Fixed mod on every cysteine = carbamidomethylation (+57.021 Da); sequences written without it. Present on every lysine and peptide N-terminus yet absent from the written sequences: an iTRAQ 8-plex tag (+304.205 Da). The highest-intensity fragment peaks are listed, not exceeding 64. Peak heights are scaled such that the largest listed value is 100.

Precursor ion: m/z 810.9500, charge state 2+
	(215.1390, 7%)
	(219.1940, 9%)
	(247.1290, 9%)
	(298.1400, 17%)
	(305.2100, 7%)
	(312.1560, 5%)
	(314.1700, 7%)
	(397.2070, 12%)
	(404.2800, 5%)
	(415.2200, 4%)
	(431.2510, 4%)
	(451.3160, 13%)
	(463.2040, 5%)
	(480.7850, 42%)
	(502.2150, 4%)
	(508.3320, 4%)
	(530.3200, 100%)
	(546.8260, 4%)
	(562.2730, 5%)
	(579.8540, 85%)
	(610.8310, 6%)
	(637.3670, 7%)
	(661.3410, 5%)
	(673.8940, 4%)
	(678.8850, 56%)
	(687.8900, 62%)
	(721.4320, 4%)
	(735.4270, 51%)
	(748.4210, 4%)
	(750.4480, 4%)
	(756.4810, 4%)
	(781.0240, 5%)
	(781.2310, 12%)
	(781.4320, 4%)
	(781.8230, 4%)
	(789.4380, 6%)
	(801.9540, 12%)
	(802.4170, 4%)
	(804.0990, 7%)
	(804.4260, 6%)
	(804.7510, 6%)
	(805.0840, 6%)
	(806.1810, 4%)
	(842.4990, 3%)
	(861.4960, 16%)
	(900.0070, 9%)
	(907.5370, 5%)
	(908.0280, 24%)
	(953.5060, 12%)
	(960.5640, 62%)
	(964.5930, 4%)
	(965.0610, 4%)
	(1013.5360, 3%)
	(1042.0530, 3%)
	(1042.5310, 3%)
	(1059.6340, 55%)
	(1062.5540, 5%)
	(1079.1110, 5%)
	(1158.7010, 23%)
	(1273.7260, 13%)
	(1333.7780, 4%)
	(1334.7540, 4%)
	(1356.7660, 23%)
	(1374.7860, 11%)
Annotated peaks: y2 (247.13), intact tag (305.21), int(VVD) (314.17), b1 (404.28), int(VVDT) (415.22), y4 (463.20), y5 (562.27), y6 (661.34), b5 (748.42), precursor-H2O^2 (801.95), b6 (861.50), b7 (960.56), b8 (1059.63), b9 (1158.70), b10 (1273.73), b11-H2O (1356.77), b11 (1374.79)
Best hit: VTDGALVVVDTID
Confidence in the match: 99%
Also possible: nothing close
Elemental formula: C64[13C]7H121N16[15N]O25; Calculated mass: 1619.8925 Da; Precursor mass error: -4.3 ppm; Share of listed intensity explained: 29%; Backbone bonds with an ion: 8 of 12; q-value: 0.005; Protein match: Tr-type G domain-containing protein (PTTT1_LOCUS10886, A0A8J9X1A3); Position in protein: 29-41; Organism: Phaeodactylum tricornutum; Cleavage: one end was not made by the enzyme; Stretches of unproven order: T2-A5, I12-D13

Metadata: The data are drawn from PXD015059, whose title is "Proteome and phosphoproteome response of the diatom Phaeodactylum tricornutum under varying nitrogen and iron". Origin (species): Phaeodactylum tricornutum. Recorded for this sample: material: cells. The proteins had been digested by trypsin. What were the spectra measured on? LTQ Orbitrap Velos.